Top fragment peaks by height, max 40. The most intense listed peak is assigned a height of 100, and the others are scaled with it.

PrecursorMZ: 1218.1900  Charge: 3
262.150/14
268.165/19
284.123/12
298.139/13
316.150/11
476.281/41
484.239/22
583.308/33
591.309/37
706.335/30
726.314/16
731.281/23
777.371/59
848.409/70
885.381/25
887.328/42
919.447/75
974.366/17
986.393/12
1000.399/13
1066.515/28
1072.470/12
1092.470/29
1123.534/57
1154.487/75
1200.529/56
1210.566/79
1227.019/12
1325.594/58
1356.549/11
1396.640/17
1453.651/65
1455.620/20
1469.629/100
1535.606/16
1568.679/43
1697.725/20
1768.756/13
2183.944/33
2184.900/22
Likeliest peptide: LSDPAVC(cm)GDRQPGDPSSGSAEDGADSGFAAADDTLSR
P(correct): 0.99
Formula: C146H226N44O64S | Calculated monoisotopic mass: 3651.5503 Da | Precursor mass error: -0.6 ppm | Backbone bonds with an ion: 22 of 36 | Measured neutral mass: 3651.548 Da | Residues whose order the peaks leave open: L1-D3, P4-A5, C7-R10, P12-D14, P15-S19, T34-L35, S36-R37
Annotation: 262.150 = y(2)+, 268.165 = int(PAV), 284.123 = int(DPA), 298.139 = b(3)-H2O+, 316.150 = b(3)+, 476.281 = y(4)+, 484.239 = b(5)+, 583.308 = b(6)+, 591.309 = y(5)+, 706.335 = y(6)+, 726.314 = b(7)-H2O+, 777.371 = y(7)+, 848.409 = y(8)+, 919.447 = y(9)+, 1066.515 = y(10)+, 1072.470 = b(10)+, 1092.470 = y(23)++, 1123.534 = y(11)+, 1200.529 = b(11)+, 1210.566 = y(12)+, 1227.019 = y(26)++, 1325.594 = y(13)+, 1396.640 = y(14)+, 1453.651 = y(15)+, 1469.629 = b(14)+, 1568.679 = y(16)+, 1697.725 = y(17)+, 1768.756 = y(18)+, 2183.944 = y(23)+

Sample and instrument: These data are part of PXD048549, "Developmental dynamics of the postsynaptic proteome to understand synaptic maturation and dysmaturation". Species listed for the study: Callithrix jacchus and Mus musculus. The sample: health: normal; time: adult; extract: postsynaptic density fraction. Peptides were produced with trypsin as the protease. Run on Q Exactive HF-X, fragmented with HCD.